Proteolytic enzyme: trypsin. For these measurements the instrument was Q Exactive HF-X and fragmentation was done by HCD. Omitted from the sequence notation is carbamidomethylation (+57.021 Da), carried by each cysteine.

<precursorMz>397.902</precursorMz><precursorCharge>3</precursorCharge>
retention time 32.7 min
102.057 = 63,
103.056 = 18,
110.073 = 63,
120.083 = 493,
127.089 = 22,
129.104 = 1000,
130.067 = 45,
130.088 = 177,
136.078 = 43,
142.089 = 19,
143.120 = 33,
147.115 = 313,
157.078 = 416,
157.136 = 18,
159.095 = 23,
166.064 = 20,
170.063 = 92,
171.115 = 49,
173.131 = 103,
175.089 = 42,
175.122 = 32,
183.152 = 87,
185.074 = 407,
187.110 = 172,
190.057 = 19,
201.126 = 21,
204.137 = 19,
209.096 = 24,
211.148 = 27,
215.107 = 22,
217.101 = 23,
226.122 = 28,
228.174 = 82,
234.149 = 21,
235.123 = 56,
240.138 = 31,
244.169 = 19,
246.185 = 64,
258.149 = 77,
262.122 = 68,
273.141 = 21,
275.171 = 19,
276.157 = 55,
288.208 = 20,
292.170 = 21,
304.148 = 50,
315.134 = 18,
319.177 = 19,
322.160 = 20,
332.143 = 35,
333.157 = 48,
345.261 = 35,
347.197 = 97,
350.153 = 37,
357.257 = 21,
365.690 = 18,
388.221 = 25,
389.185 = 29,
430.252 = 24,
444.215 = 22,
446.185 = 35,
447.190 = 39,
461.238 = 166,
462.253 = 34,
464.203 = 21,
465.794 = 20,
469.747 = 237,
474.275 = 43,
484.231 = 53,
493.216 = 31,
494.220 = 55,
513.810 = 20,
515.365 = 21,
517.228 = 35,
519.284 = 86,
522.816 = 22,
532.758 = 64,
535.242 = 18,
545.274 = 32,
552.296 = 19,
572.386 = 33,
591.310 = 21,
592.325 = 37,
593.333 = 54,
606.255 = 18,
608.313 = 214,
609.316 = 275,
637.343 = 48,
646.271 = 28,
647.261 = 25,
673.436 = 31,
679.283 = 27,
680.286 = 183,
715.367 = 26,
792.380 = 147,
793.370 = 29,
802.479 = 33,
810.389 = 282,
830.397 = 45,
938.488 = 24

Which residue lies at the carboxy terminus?
Lysine, written K.

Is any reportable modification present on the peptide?
No, there is none to report.

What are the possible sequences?
FNKETGGLVVK
Confidence in the match: 0.99
Other possibilities: none close

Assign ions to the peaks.
102.057 E immonium; 120.083 F immonium; 129.104 y1-H2O; 130.088 y1-NH3; 147.115 y1; 173.131 y3^2; 228.174 y2-H2O; 246.185 y2; 262.122 b2; 465.794 y9^2; 513.810 y10-H2O^2; 515.365 y5; 522.816 y10^2; 572.386 y6; 673.436 y7; 802.479 y8

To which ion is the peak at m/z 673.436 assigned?
Peak m/z 673.436 -> y7: the last 7 residues (TGGLVVK), charge 1+.

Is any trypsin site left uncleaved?
The missed-cleavage count is 1, with no cut after K3.